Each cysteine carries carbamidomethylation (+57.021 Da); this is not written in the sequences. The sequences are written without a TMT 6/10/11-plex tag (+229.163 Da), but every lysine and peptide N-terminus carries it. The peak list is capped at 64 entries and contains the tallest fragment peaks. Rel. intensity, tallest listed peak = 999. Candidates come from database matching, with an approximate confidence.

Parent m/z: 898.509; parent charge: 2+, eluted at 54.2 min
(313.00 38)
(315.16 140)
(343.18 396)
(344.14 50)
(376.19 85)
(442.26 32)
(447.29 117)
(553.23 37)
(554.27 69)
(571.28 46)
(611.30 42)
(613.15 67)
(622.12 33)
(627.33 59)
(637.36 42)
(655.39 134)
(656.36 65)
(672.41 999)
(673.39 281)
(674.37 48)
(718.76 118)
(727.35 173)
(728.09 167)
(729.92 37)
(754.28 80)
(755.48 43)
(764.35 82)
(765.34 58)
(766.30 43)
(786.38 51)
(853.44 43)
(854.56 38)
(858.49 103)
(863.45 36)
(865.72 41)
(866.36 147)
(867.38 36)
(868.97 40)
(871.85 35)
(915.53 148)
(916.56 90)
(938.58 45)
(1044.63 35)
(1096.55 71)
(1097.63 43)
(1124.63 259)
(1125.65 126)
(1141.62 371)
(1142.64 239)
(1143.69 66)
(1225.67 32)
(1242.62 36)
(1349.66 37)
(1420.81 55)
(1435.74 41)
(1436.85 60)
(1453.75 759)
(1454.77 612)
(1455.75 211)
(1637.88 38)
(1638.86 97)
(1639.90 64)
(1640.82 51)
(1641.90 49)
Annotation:
376.19 y1
447.29 y2
672.41 y4
858.49 y5
915.53 y6
1044.63 y7
1141.62 y8
571.28 y8(2+)
1242.62 y9
1453.75 y11
727.35 y11(2+)
343.18 b1
554.27 b3
655.39 b4
938.58 b7
1124.63 b8
1349.66 b10
1420.81 b11
1225.67 y9-NH3
1435.74 y11-H2O
637.36 b4-H2O
863.45 b6-H2O
315.16 a1
627.33 a4
853.44 a6
1096.55 a8
656.36 b4 13C
673.39 y4 13C
916.56 y6 13C
1125.65 b8 13C
1142.64 y8 13C
1454.77 y11 13C
Hits:
  IPNTPEGWPQAK	near certain
Theoretical neutral mass: 1795.0034 Da | Intensity explained: 74% | Bonds covered: 9 of 11 | From protein: Alanine--tRNA ligase (PECAL_5P04600, A0A8J2X5F8) | Order not shown by the fragments: P2-N3, P9-Q10

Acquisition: The biological source of the sample is Pelagomonas calceolata. Conditions of this sample: strain: CCMP1756; material: cells; medium: Aquil synthetic seawater; mixed conditions: iron replete, deplete and resupply at high and low light, day and night, plus pooled reference; fraction: 4. Enzyme used for proteolysis: trypsin. The peptide ions were fragmented by CID; the mass spectrometer was LTQ Orbitrap Velos. Expect fragment mass errors of up to 0.5 m/z.